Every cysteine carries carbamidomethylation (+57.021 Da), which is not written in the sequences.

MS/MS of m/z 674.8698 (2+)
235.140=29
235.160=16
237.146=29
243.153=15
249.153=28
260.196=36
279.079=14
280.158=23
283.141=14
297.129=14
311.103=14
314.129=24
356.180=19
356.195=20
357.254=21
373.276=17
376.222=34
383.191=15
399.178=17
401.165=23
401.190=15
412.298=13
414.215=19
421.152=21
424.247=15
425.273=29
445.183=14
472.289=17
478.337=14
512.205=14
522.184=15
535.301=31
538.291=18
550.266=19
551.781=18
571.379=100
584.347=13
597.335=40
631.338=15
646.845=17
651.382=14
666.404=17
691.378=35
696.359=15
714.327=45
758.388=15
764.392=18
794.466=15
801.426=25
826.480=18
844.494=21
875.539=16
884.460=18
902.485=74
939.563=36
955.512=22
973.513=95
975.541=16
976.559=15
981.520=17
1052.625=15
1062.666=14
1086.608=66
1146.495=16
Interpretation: VYLATDDPTLLK
Probability: 99%
Competing matches: none
Formula: C62H101N13O20; Error: -2.6 ppm; Explained intensity: 37%; From protein: Alpha-(1,6)-fucosyltransferase (Fut8, Q9WTS2); Location: 404-415; Protein's organism: Mus musculus; Precursor neutral mass: 1347.725 Da
Interpreted peaks:
a2	235.14
y2	260.20
y3	373.28
b3	376.22
int PTLL	425.27
y10-NH3(2+)	535.30
y5	571.38
y7	801.43
y8-H2O	884.46
y8	902.49
y9-H2O	955.51
y9	973.51
y10	1086.61

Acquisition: Origin (species): Mus musculus. The study asks how macrophage metabolism and proteome are reprogrammed in two mouse models of beta-globin disorders: Berkeley sickle cell mice (Berk-ss) and beta-thalassemia mice (Hbbth3/+). Both are compared with background C57BL6/J mice. Spleen macrophages, liver macrophages and peripheral blood mononuclear cells were profiled by metabolomics and proteomics. Conditions of this sample: material: spleen macrophages; health: beta-thalassemia; genotype: Hbbth3/+ (heterozygous beta1/beta2 globin deletion). The protein sample was treated with trypsin for digestion. The data come from timsTOF Pro 2.